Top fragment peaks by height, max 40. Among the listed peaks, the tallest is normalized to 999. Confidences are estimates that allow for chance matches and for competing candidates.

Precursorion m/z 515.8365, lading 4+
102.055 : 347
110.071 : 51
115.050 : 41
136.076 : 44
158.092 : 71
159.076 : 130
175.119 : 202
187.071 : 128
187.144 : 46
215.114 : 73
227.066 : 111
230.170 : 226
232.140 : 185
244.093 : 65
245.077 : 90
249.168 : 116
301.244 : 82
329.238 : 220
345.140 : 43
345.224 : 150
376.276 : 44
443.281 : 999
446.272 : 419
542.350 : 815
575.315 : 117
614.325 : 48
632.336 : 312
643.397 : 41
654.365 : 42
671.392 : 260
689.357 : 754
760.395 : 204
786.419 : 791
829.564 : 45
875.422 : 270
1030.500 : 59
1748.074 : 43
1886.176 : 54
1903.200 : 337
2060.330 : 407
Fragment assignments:
y1 +K(tmt)	376.276
b3 +(tmt)-K(tmt)IE	829.564
p	2060.330
imm E	102.055
cleaved tag	230.170
Best hit: (tmt)-K(tmt)IEK(tmt)EIQQK(tmt)
Confidence: 0.90
Modified residues: a TMT 6/10/11-plex tag on the N-terminus, a TMT 6/10/11-plex tag on K1, a TMT 6/10/11-plex tag on K4 and a TMT 6/10/11-plex tag on K9; Molecular formula: C82[13C]16H170N18[15N]4O24; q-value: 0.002; Protein match: Leucine--tRNA ligase, cytoplasmic (LARS1, Q9P2J5); Residues: 15-23; Taxon: Homo sapiens; Residues the ladder does not order: K1-E3, K4-Q8

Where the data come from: Origin (species): Homo sapiens. Experimental condition: material: esophageal biopsy; multiplexed: Barrett's esophagus, paired adjacent normal and non-Barrett's control biopsies. Protease used: trypsin. The data come from Q Exactive HF-X. The peak lists were processed by MaxQuant, which moves fragments of known charge to their 1+ m/z.